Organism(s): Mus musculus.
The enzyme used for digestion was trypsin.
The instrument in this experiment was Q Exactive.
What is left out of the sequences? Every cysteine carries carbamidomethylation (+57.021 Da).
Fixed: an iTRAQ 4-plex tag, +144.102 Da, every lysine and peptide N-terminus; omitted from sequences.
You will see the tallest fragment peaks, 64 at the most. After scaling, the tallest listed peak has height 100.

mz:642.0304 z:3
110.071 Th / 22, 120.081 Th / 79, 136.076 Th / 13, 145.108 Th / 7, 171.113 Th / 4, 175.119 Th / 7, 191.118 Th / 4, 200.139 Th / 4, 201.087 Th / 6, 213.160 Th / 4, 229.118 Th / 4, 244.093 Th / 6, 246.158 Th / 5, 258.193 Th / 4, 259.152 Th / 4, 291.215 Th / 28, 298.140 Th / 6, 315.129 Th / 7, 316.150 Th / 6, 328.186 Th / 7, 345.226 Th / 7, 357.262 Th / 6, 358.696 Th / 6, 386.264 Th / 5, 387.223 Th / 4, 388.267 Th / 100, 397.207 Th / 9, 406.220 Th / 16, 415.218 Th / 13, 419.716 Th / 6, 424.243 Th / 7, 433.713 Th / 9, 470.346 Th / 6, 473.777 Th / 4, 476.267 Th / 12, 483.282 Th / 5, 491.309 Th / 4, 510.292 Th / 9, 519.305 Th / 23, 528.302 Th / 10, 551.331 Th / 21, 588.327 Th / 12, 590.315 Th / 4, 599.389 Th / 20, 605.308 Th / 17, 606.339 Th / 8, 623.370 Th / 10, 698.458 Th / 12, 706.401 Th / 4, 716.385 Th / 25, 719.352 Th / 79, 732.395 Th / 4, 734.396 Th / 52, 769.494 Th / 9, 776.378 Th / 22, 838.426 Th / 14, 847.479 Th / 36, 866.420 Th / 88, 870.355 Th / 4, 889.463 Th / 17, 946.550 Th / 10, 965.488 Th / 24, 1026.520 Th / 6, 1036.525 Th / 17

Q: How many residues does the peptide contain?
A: A total of 14 residues.

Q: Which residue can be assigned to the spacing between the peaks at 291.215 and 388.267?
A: The interval measures 97.052 and matches proline (P), residue mass 97.053.

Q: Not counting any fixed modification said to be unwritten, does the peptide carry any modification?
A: No reportable modification.

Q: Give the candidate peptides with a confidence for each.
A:
* NFISQIVAENLYPK | 99%

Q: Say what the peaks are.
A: F immonium 120.081; Y immonium 136.076; whole tag 145.108; int(VA) 171.113; int(AE) 201.087; int(IV) 213.160; int(EN) 244.093; b1 259.152; y1 291.215; int(AEN) 315.129; y2 388.267; b2 406.220; a3 491.309; b3 519.305; y3 551.331; b4-H2O 588.327; b4 606.339; a5 706.401; b5-H2O 716.385; b5 734.396; b6 847.479; b7 946.550